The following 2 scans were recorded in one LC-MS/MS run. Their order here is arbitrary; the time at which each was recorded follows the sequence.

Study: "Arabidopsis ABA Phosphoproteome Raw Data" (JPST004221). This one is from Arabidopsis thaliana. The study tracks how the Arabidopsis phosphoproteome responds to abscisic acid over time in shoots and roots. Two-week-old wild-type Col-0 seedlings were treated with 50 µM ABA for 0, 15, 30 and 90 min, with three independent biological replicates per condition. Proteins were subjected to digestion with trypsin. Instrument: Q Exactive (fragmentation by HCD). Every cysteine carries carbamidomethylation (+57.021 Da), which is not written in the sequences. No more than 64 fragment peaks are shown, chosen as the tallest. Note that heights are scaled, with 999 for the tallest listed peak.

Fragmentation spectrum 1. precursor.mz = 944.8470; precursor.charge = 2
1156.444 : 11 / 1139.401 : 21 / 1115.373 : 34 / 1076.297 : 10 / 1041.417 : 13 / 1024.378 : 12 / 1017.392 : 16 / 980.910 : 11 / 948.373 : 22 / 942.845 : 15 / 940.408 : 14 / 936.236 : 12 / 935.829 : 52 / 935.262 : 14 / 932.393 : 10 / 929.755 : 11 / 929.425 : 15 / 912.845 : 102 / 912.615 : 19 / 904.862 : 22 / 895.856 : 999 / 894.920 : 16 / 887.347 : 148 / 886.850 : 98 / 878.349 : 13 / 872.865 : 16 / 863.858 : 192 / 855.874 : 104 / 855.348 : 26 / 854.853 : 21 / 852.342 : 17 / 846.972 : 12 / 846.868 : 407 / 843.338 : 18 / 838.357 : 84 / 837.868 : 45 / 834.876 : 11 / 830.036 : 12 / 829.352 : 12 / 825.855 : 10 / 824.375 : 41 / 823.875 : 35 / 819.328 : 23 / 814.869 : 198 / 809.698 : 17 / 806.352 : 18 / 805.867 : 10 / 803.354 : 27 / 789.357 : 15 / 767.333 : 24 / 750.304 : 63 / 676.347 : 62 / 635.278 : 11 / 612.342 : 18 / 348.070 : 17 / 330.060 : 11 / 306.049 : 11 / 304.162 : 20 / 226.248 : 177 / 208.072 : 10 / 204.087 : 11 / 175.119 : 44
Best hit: DFSREDS[+79.9663]ES[+79.9663]PM[+15.9949]KER, 99%
Peaks accounted for: 175.12 is y1, 304.16 is y2, 612.34 is y5-64, 635.28 is b5, 676.35 is y5, 750.30 is b6, 819.33 is b7-98, 843.34 is y6, 895.86 is p-98^2, 912.85 is p-64^2, 935.83 is p-18^2, 948.37 is b8-98, 1041.42 is y8-98, 1115.37 is b9-98, 1139.40 is y8, 1156.44 is y9-98
Recorded at 23.1 min

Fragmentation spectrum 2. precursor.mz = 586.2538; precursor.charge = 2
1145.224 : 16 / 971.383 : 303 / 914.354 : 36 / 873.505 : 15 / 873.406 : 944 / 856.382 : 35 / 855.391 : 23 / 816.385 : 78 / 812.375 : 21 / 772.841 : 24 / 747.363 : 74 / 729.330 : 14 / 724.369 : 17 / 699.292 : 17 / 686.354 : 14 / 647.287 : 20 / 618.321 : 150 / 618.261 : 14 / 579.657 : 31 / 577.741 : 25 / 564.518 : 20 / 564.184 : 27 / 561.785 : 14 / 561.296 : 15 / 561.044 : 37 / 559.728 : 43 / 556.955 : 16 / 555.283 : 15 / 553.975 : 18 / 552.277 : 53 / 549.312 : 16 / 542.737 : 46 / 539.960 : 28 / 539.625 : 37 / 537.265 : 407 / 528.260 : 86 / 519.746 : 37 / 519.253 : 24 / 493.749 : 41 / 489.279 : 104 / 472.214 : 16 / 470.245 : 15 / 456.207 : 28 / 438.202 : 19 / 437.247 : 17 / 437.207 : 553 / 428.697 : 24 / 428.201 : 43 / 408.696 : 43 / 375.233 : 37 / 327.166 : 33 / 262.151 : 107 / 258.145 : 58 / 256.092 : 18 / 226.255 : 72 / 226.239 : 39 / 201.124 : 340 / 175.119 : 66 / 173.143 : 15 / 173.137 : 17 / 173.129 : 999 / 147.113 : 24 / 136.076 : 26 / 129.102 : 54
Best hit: SLGS[+79.9663]EENLSR, 99%
Peaks accounted for: 173.13 is a2, 175.12 is y1, 201.12 is b2, 258.15 is b3, 262.15 is y2, 327.17 is b4-98, 375.23 is y3, 408.70 is y7-98^2, 437.21 is y8-98^2, 456.21 is b5-98, 489.28 is y4, 493.75 is y9-98^2, 537.27 is p-98^2, 542.74 is y9^2, 577.74 is p-17^2, 618.32 is y5, 699.29 is b7-98, 747.36 is y6, 812.38 is b8-98, 816.39 is y7-98, 873.41 is y8-98, 914.35 is y7, 971.38 is y8
Recorded at 36.5 min